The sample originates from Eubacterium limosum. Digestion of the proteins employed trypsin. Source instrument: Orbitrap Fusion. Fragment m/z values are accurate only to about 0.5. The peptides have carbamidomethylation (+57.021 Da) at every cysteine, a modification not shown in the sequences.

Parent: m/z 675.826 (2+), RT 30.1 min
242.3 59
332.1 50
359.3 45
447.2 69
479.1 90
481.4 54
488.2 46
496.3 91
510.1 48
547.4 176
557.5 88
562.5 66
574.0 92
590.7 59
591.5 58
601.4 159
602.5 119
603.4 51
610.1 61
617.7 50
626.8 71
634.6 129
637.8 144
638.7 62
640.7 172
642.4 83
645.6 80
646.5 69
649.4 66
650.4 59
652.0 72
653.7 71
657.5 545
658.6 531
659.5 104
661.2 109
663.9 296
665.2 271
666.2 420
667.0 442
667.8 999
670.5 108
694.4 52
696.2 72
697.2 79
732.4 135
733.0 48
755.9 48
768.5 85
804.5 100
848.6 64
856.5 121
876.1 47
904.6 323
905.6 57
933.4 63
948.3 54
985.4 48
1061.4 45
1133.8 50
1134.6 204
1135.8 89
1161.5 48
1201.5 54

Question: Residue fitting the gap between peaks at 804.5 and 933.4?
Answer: Difference 128.9, in line with glutamate (E) (residue mass 129.0).

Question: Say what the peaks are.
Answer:
547.4	y5
694.4	y6 +F
904.6	y8 +PL
1134.6	y10 +DD
332.1	b3 +TDD
447.2	b4 +D
657.5	b6 +PL
804.5	b7 +F
933.4	b8 +E
242.3	y2-H2O
667.0	parent-H2O 2+
905.6	y8 M+1
1135.8	y10 M+1

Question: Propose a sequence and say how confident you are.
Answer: TDDDPLFEASLK (0.99)

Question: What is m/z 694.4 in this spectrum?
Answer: m/z 694.4, ion y6, the last 6 residues (FEASLK), charge 1+.

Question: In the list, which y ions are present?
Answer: y5, y6, y8 and y10.